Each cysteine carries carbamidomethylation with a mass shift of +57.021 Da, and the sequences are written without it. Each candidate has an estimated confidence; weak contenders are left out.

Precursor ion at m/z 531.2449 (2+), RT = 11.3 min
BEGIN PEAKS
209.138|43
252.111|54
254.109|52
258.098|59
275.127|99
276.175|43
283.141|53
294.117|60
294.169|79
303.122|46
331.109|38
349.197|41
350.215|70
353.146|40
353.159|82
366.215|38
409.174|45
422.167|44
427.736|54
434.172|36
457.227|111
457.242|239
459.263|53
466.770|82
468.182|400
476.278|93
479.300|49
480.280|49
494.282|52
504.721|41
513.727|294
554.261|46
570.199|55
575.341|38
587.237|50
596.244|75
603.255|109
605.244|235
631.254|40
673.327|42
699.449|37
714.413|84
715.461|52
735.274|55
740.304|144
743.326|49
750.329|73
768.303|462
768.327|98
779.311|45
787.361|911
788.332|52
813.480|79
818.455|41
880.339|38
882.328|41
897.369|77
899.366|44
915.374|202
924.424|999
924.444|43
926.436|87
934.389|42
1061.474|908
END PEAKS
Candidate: HHGGTDYFK (99%)
Elemental formula: C48H64N14O14
Calculated mass: 1060.4726 Da
Share of listed intensity explained: 57%
Bonds covered: 6 of 8
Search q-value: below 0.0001
Source protein: ABM family monooxygenase (CCNA_02216, A0A0H3CA45)
Position in protein: 65-73
Organism: Caulobacter vibrioides
Explained peaks:
BEGIN PEAKS
209.138|43 = ?
252.111|54 = internal HGG
254.109|52 = ?
258.098|59 = ?
275.127|99 = b2
276.175|43 = ?
283.141|53 = ?
294.117|60 = b6-18^2
294.169|79 = ?
303.122|46 = b6^2
331.109|38 = ?
349.197|41 = ?
350.215|70 = ?
353.146|40 = ?
353.159|82 = internal HGGT
366.215|38 = ?
409.174|45 = ?
422.167|44 = ?
427.736|54 = ?
434.172|36 = ?
457.227|111 = ?
457.242|239 = y3
459.263|53 = ?
466.770|82 = ?
468.182|400 = ?
476.278|93 = ?
479.300|49 = ?
480.280|49 = ?
494.282|52 = ?
504.721|41 = ?
513.727|294 = ?
554.261|46 = y4-18
570.199|55 = ?
575.341|38 = ?
587.237|50 = b6-18
596.244|75 = ?
603.255|109 = ?
605.244|235 = b6
631.254|40 = ?
673.327|42 = y5
699.449|37 = ?
714.413|84 = ?
715.461|52 = ?
735.274|55 = ?
740.304|144 = ?
743.326|49 = ?
750.329|73 = ?
768.303|462 = b7
768.327|98 = ?
779.311|45 = ?
787.361|911 = y7
788.332|52 = ?
813.480|79 = ?
818.455|41 = ?
880.339|38 = ?
882.328|41 = ?
897.369|77 = b8-18
899.366|44 = ?
915.374|202 = b8
924.424|999 = y8
924.444|43 = ?
926.436|87 = ?
934.389|42 = ?
1061.474|908 = precursor
END PEAKS

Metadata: Sample source (organism): Caulobacter vibrioides NA1000. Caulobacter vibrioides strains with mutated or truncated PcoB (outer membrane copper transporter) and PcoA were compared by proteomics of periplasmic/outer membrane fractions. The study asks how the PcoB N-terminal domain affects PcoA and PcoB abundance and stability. Recorded for this sample: strain: NA1000; medium: PYE. The proteins underwent trypsin digestion. Spectra from timsTOF Pro.